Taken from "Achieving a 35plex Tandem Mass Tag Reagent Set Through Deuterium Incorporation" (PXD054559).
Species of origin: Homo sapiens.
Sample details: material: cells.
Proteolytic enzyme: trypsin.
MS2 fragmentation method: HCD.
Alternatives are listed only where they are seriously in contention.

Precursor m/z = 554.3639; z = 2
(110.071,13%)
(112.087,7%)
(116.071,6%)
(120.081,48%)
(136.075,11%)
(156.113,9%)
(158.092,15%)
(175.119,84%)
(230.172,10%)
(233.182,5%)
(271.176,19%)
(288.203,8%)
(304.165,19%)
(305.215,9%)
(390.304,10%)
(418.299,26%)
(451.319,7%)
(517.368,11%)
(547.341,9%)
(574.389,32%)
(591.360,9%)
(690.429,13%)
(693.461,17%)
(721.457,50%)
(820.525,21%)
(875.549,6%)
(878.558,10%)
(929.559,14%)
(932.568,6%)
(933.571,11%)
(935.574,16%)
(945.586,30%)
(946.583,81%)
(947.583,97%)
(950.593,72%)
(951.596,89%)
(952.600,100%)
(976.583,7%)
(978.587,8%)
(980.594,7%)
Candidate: (+304.21)-LVGFVLR
Certainty: uncertain, 50%
Next best: (+304.21)-LVGFVIR, uncertain, 50%
These differ only by I and L, which have the same mass.
Precursor neutral mass: 1106.713 Da
Annotated peaks for the first candidate: 112.087 -> imm(R-NH3); 120.081 -> imm(F); 158.092 -> y1-NH3; 175.119 -> y1; 271.176 -> y2-NH3; 288.203 -> y2; 304.165 -> int VGF; 305.215 -> tag ion; 390.304 -> a1; 418.299 -> b1; 517.368 -> b2; 574.389 -> b3; 591.360 -> y5; 690.429 -> y6; 693.461 -> a4; 721.457 -> b4; 820.525 -> b5